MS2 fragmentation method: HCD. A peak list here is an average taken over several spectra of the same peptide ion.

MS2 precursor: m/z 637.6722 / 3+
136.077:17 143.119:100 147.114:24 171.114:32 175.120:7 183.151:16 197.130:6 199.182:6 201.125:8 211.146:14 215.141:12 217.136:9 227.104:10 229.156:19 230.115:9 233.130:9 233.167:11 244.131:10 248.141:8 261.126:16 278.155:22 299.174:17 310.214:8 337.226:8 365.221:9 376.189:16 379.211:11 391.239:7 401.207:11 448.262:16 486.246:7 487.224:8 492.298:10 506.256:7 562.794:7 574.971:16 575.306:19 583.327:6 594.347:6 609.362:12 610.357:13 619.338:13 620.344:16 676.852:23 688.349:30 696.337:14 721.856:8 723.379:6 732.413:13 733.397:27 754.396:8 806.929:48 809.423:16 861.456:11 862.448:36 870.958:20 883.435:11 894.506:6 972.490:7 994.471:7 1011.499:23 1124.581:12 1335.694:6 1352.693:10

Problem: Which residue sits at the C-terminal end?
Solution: K, that is, lysine.

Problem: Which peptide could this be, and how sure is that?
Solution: GLQFLDLIQEGNIGLMK with a sodium ion in place of a proton (+21.982 Da) (unlocalised)
Certainty: firm

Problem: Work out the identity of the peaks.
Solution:
ion	m/z
a2	143.119
y1	147.114
b2	171.114
y2-17	261.126
y2	278.155
b3	299.174
FLD internal	376.189
y3	391.239
y4	448.262
y9^2	506.256
y10^2	562.794
y11^2	619.338
y12^2	676.852
y7	732.413
y13^2	733.397
y14^2	806.929
y15-17^2	862.448
y15^2	870.958
y8	883.435
y9-17	994.471
y9	1011.499
y10	1124.581
y12	1352.693

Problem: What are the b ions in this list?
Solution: b2 and b3.